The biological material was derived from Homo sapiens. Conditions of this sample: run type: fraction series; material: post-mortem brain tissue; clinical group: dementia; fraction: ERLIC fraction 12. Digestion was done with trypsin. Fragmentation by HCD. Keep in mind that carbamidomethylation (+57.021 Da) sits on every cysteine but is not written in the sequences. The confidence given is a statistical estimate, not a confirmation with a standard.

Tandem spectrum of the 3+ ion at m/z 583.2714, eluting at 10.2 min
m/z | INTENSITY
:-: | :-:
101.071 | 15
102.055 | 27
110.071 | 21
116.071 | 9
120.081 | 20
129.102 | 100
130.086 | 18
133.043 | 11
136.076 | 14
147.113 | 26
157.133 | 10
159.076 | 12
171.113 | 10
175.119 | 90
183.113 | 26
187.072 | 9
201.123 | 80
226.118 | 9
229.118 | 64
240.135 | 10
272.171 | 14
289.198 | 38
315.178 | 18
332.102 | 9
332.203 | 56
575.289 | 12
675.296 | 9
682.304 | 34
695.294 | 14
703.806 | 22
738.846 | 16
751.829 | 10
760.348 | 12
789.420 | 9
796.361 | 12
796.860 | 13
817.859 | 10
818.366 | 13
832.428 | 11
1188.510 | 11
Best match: IDLGNCQDEKQ[Deamidated]DRR
Confidence: moderate, 80%
Alternative assignments: IDLGNCQDEKQDR[Deamidated]R - very low, 15%
Protein: LIM and calponin homology domains-containing protein 1 (LIMCH1, Q9UPQ0) | Residues: 858-871 | Neutral mass: 1746.792 Da
Annotation, taking the likeliest candidate:
175.119	y(1)
575.289	y(4)
832.428	y(6)
675.296	y(10)++
703.806	y(11)++
760.348	y(12)++
817.859	y(13)++
229.118	b(2)
695.294	y(11)-NH3++
751.829	y(12)-NH3++
201.123	a(2)
332.102	internal GNC
101.071	imm(Q)
102.055	imm(E)
133.043	imm(C(cam))
818.366	y(13)++ isotope